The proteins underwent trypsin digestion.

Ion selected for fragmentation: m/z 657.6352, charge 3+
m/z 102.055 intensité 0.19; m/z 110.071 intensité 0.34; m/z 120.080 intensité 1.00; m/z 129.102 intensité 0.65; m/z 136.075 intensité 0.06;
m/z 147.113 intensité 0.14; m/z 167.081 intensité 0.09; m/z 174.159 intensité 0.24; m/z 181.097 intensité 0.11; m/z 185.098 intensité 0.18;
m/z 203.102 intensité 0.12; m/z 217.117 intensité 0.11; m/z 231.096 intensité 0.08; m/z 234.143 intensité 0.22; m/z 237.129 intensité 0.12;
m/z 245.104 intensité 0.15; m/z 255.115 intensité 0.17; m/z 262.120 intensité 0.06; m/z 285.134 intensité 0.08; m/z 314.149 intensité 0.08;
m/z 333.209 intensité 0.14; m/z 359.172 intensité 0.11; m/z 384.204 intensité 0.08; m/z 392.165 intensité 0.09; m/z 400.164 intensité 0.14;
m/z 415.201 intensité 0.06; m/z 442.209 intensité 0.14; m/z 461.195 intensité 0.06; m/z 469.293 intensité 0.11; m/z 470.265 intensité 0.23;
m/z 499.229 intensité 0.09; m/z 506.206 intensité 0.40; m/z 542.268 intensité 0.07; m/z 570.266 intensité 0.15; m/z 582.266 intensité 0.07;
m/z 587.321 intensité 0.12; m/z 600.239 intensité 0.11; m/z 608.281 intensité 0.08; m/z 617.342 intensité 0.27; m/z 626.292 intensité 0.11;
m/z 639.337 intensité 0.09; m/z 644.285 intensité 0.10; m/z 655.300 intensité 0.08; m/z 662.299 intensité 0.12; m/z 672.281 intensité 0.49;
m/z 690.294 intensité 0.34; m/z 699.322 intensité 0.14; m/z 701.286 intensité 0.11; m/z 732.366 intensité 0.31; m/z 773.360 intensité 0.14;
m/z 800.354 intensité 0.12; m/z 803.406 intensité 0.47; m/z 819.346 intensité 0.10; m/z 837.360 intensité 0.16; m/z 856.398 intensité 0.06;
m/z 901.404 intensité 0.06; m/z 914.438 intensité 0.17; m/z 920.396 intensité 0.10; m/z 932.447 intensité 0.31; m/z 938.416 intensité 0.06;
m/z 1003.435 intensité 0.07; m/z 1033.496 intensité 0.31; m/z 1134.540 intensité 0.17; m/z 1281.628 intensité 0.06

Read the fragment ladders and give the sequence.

The precursor, m/z 657.6352 with charge state 3+, has neutral mass 1969.884 Da.

With water plus a proton (19.018) as the starting point, the y ladder from the C-terminus reads:
y1 147.113: +128.095 = K
y2 234.143: +87.030 = S
y3 333.209: +99.066 = V
y4 470.265: +137.056 = H
y5 617.342: +147.077 = F
y6 732.366: +115.024 = D
y7 803.406: +71.040 = A
y8 932.447: +129.041 = E
y9 1033.496: +101.049 = T
y10 1134.540: +101.044 = T
y11 1281.628: +147.088 = F
Remaining mass between the last y ion and MH+: 689.26 = an unread stretch

In the b series, reading runs from the N-terminus and begins at a proton (1.007):
b ion 392.165: +391.158 = an unread stretch
b ion 506.206: +114.041 = N
b ion 690.294: +184.088 = a gap that could be P + S
b ion 837.360: +147.066 = F
b ion 938.416: +101.056 = T

The steps fix <gap 391.158>N<gap 184.088>FTTEADFHVSK, where a mass stands for residues that they leave open.

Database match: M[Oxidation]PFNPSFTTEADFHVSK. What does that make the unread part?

- M[Oxidation]PF: calculated 391.157, observed 391.158
- PS: calculated 184.085, observed 184.088
Total: 1969.888 Da calculated, 1969.884 Da from the precursor.

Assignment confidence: confident, 98%
Explained peaks:
102.06 → imm E
110.07 → imm H
120.08 → imm F
129.10 → y1-H2O
147.11 → y1
181.10 → b2-CH4SO
203.10 → internal-TT
217.12 → y2-NH3
231.10 → internal-TE
234.14 → y2
262.12 → internal-FN
285.13 → internal-FH
333.21 → y3
359.17 → internal-PFN
384.20 → internal-FHV
392.17 → b3
400.16 → internal-DFH
442.21 → b4-CH4SO
470.27 → y4
499.23 → internal-DFHV
506.21 → b4
617.34 → y5
626.29 → b6-CH4SO
662.30 → a6
672.28 → b6-H2O
690.29 → b6
732.37 → y6
773.36 → b7-CH4SO
803.41 → y7
819.35 → b7-H2O
837.36 → b7
914.44 → y8-H2O
920.40 → b8-H2O
932.45 → y8
938.42 → b8
1033.50 → y9
1134.54 → y10
1281.63 → y11